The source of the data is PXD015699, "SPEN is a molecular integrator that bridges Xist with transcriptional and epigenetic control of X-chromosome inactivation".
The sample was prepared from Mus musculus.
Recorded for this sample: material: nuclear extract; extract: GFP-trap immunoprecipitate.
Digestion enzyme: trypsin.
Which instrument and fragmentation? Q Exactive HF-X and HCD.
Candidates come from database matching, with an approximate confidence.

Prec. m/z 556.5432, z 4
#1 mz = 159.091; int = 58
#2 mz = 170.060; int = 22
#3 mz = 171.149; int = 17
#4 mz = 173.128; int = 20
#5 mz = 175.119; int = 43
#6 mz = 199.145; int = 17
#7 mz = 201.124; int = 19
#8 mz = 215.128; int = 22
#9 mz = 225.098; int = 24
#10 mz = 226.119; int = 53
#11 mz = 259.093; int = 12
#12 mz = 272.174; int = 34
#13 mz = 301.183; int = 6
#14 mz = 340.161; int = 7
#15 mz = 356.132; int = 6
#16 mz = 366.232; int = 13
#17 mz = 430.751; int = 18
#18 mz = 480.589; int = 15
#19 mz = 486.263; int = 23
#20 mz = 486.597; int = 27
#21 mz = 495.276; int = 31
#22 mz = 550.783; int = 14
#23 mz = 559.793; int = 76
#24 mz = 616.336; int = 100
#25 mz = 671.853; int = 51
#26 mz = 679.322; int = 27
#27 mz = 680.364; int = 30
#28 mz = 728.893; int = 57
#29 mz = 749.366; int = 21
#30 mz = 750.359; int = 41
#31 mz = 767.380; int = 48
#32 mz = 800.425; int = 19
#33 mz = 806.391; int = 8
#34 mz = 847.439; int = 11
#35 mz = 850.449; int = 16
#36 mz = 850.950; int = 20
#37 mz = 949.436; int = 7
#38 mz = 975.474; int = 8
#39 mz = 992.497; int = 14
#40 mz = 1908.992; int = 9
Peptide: WLSHTAAPQIEEEVSLTRR
Match probability: 99%
Mods: none
Formula: C97H155N29O31
Protein's organism: Mus musculus
Neutral mass: 2222.144 Da
Fragment annotation:
#1 mz = 159.091; int = 58; assignment = immonium W
#2 mz = 170.060; int = 22; assignment = unknown
#3 mz = 171.149; int = 17; assignment = unknown
#4 mz = 173.128; int = 20; assignment = LS-CO internal
#5 mz = 175.119; int = 43; assignment = y(1)
#6 mz = 199.145; int = 17; assignment = unknown
#7 mz = 201.124; int = 19; assignment = LS internal
#8 mz = 215.128; int = 22; assignment = unknown
#9 mz = 225.098; int = 24; assignment = SH internal
#10 mz = 226.119; int = 53; assignment = PQ internal
#11 mz = 259.093; int = 12; assignment = EE internal
#12 mz = 272.174; int = 34; assignment = a(2)
#13 mz = 301.183; int = 6; assignment = unknown
#14 mz = 340.161; int = 7; assignment = unknown
#15 mz = 356.132; int = 6; assignment = unknown
#16 mz = 366.232; int = 13; assignment = y(6)++
#17 mz = 430.751; int = 18; assignment = y(7)++
#18 mz = 480.589; int = 15; assignment = unknown
#19 mz = 486.263; int = 23; assignment = y(12)+++
#20 mz = 486.597; int = 27; assignment = y(12)+++ M+1
#21 mz = 495.276; int = 31; assignment = y(8)++
#22 mz = 550.783; int = 14; assignment = y(9)-H2O++
#23 mz = 559.793; int = 76; assignment = y(9)++
#24 mz = 616.336; int = 100; assignment = y(10)++
#25 mz = 671.853; int = 51; assignment = y(11)-NH3++
#26 mz = 679.322; int = 27; assignment = unknown
#27 mz = 680.364; int = 30; assignment = y(11)++
#28 mz = 728.893; int = 57; assignment = y(12)++
#29 mz = 749.366; int = 21; assignment = b(7)-H2O
#30 mz = 750.359; int = 41; assignment = unknown
#31 mz = 767.380; int = 48; assignment = b(7)
#32 mz = 800.425; int = 19; assignment = unknown
#33 mz = 806.391; int = 8; assignment = unknown
#34 mz = 847.439; int = 11; assignment = unknown
#35 mz = 850.449; int = 16; assignment = y(15)++
#36 mz = 850.950; int = 20; assignment = y(15)++ M+1
#37 mz = 949.436; int = 7; assignment = unknown
#38 mz = 975.474; int = 8; assignment = b(9)-NH3
#39 mz = 992.497; int = 14; assignment = b(9)
#40 mz = 1908.992; int = 9; assignment = unknown